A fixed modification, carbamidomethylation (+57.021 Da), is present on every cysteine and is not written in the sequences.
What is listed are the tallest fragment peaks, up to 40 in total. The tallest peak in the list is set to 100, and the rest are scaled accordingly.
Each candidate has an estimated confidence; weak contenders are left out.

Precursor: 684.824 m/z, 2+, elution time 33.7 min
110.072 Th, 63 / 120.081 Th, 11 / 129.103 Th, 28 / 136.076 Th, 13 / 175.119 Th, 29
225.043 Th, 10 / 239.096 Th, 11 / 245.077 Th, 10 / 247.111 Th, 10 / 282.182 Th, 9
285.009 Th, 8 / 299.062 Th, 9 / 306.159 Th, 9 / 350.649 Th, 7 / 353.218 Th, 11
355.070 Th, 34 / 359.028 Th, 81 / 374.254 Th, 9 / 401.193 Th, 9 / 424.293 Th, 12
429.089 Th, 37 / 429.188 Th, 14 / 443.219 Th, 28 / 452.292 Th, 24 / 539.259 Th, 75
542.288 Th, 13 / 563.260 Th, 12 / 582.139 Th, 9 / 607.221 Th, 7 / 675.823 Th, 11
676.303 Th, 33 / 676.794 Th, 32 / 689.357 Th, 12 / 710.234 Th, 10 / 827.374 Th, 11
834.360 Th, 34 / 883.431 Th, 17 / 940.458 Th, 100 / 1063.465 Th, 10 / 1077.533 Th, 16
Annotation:
175.119,y1 +R
306.159,y2 +M
443.219,y3 +H
542.288,y4 +V
689.357,y5 +F
883.431,y7 +GH
940.458,y8 +G
1077.533,y9 +H
539.259,y9++
429.188,b4
401.193,a4
675.823,prec-H2O++
676.303,prec-NH3++
110.072,H immonium
120.081,F immonium
Suggested sequence: SGFHGGHFVHMR
Probability: 99%
Not ruled out: -
Formula: C61H85N21O14S
Monoisotopic mass: 1367.6306 Da
Protein match: Heterogeneous nuclear ribonucleoprotein H3 (HNRNPH3, P31942)
Measured neutral mass: 1367.633 Da
Stretches of unproven order: S1-F3, G6-H7

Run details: The sample material stems from Homo sapiens. How were the ions fragmented? By HCD.